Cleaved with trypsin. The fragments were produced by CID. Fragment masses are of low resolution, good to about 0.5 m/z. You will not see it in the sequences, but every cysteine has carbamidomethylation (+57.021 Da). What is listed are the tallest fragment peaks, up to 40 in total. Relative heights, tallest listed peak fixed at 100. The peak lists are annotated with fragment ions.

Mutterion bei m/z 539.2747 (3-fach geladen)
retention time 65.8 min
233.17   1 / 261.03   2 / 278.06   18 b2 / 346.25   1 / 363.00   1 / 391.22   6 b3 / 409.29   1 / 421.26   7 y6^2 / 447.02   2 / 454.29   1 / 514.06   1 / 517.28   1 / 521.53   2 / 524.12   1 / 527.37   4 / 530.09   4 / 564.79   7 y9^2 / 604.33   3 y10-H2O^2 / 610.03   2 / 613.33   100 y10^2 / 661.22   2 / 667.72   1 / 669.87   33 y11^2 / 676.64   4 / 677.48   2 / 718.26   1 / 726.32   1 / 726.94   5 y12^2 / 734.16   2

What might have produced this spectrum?
YNIPTADYK(+8.01)EVER(+10.01)
Confidence in the match: almost certain, 99%